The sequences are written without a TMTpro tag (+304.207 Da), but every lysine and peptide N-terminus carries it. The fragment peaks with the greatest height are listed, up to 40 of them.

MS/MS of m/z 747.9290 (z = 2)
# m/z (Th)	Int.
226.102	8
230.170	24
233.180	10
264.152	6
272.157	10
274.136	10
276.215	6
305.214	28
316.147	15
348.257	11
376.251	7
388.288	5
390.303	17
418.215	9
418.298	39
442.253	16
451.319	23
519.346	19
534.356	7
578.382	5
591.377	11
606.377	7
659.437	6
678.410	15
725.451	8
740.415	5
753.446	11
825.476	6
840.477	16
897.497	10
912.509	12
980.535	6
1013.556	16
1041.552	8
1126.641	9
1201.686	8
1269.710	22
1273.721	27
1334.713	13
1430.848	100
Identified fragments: 451.319 is y1, 418.298 is b1, 519.346 is b2, 606.377 is b3, 753.446 is b4, 840.477 is b5, 897.497 is b6, 534.356 is y2-CH4SO, 591.377 is y3-CH4SO, 678.410 is y4-CH4SO, 825.476 is y5-CH4SO, 912.509 is y6-CH4SO, 1013.556 is y7-CH4SO, 980.535 is b7-CH4SO, 390.303 is a1, 578.382 is a3, 725.451 is a4, 305.214 is intact tag
Call: LTSFSGM(ox)K, firm
Modified residues: oxidation on M7
Theoretical neutral mass: 1493.8409 Da
Bonds covered: 7 of 7
Taxon: Mus musculus

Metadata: Sample origin: Mus musculus. Sample details: strain: C57BL/6J; genotype: wild type; mixed in run: ages 6, 15, 24 and 30 months. Cleaved with trypsin. Analysis was carried out on Orbitrap Fusion Lumos.